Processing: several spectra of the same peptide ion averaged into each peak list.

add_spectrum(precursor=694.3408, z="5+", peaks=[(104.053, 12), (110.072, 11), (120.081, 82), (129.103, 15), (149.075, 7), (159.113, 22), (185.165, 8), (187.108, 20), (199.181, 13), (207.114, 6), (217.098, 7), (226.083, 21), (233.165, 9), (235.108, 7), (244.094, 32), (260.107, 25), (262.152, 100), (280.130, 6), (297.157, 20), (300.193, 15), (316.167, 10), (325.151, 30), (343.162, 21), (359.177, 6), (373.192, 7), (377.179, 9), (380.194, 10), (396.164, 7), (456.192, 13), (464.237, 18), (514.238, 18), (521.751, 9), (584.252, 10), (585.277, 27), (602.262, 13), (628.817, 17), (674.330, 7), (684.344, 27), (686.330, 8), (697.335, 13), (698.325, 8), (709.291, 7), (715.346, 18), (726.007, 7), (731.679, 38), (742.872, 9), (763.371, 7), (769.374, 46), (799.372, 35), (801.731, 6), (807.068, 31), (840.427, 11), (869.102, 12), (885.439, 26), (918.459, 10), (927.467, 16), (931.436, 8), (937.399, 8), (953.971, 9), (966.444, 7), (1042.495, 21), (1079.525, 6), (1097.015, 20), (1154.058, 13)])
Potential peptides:
#1 ENVMQLFSVLLGDN[Deamidated]HGLDIDTLDKDVAHDSR: 99%
Monoisotopic mass: 3466.6675 Da
Backbone bonds with an ion: 19 of 30
Peak assignments:
104.053 imm(M)
110.072 imm(H)
120.081 imm(F)
159.113 int SV-CO
187.108 int SV
207.114 int FS-CO
217.098 int FS-H2O
226.083 b2-H2O
235.108 int FS
244.094 b2
260.107 int MQ
262.152 y2
300.193 int SVL
325.151 b3-H2O
343.162 b3
359.177 int VMQ
373.192 int MQL
377.179 y3
456.192 b4-H2O
464.237 y8²⁺
514.238 y4
521.751 y9²⁺
584.252 b5-H2O
585.277 y5
602.262 b5
628.817 y11²⁺
684.344 y6
686.330 y12²⁺
697.335 b6-H2O
698.325 b6-NH3
715.346 b6
742.872 y13²⁺
799.372 y7
840.427 y23³⁺
885.439 y16²⁺
918.459 y25³⁺
927.467 y8
931.436 b8-H2O
953.971 y17²⁺
1042.495 y9
1154.058 y21²⁺

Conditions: The sample analysed here came from Escherichia coli. The fragmentation method was HCD.